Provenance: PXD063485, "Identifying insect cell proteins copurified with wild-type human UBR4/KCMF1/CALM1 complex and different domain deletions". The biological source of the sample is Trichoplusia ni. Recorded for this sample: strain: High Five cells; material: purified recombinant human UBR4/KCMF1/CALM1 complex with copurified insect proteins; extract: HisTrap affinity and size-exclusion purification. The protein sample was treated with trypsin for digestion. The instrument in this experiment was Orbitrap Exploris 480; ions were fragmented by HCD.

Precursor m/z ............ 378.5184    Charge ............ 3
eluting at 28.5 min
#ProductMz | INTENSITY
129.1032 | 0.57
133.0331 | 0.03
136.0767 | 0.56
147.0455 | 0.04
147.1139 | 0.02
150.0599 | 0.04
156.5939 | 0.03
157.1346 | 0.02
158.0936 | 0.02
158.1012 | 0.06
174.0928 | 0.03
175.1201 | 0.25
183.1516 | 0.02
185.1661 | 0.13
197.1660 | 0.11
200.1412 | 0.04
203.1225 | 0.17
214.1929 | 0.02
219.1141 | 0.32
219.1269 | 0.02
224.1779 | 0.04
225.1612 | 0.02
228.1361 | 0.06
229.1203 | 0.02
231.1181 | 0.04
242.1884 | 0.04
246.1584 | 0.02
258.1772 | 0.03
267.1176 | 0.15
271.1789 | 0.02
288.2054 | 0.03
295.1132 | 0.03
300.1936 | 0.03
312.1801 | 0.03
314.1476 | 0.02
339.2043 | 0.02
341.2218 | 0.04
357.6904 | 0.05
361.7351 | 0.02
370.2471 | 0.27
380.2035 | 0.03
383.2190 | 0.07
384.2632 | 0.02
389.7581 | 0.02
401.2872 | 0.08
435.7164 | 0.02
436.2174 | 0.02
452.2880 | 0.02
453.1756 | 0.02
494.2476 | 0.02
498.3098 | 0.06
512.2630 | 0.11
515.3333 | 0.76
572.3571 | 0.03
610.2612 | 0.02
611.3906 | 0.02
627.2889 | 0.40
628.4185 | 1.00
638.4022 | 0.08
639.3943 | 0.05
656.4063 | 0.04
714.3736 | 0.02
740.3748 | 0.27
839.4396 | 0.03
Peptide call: YMVIDEAHR
Reliability: 99%
Also possible: none found
Formula: C49H76N14O15S | Calculated mass: 1132.5335 Da | Intensity explained: 30% | Measured neutral mass: 1132.533 Da | Order not fixed by the main ion series: Y1-M2
Assigned peaks: y1 = 175.1201 | y2 = 312.1801 | y2^2 = 156.5939 | y3 = 383.2190 | y4 = 512.2630 | y5 = 627.2889 | y5^2 = 314.1476 | y6 = 740.3748 | y7 = 839.4396 | b2 = 295.1132 | y1-17 = 158.0936 | y4-18 = 494.2476 | y5-17 = 610.2612 | a2 = 267.1176 | DEAH internal = 453.1756 | imm. Y = 136.0767